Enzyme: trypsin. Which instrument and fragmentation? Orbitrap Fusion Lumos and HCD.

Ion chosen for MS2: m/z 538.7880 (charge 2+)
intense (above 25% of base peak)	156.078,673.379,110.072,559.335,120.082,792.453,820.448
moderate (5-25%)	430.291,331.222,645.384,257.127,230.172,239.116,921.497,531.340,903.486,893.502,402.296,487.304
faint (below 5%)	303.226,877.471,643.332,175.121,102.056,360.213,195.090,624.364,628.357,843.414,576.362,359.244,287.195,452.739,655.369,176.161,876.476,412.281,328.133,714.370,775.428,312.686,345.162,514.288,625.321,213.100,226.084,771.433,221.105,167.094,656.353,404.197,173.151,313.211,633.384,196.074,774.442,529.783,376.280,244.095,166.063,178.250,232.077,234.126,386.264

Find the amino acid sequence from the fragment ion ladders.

With a charge of 2+, the precursor at m/z 538.7880 amounts to 1075.561 Da as a neutral molecule.

y ions read from the C-terminal end; the starting point is water plus a proton (19.018):
y1 156.078: +137.060 = H
y2 257.127: +101.049 = T
y3 404.197: +147.070 = F
Whole peptide (MH+) minus the last y ion: 672.37 = an open gap

We read the b series from the N-terminus, starting from a proton (1.007):
b1 331.222: +330.215 = T with the terminal +229.16
b2 430.291: +99.069 = V
b3 559.335: +129.044 = E
b4 673.379: +114.044 = N
b5 820.448: +147.069 = F
b6 921.497: +101.049 = T
Whole peptide (MH+, less water) minus the last b ion: 137.06 = H

Sequence matched: (+229.16)-TVENFTH (theoretical mass 1075.550 Da).

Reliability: 0.99
Ions assigned: {"156.078": "y1", "673.379": "b4", "110.072": "imm(H)", "559.335": "b3", "120.082": "imm(F)", "792.453": "a5", "820.448": "b5", "430.291": "b2", "331.222": "b1", "645.384": "a4", "257.127": "y2", "230.172": "cleaved tag", "239.116": "y2-H2O", "921.497": "b6", "531.340": "a3", "903.486": "b6-H2O", "893.502": "a6", "402.296": "a2", "303.226": "a1", "102.056": "imm(E)", "655.369": "b4-H2O", "412.281": "b2-H2O", "226.084": "int(EN-H2O)", "656.353": "b4-NH3", "404.197": "y3", "529.783": "precursor-H2O^2", "244.095": "int(EN)"}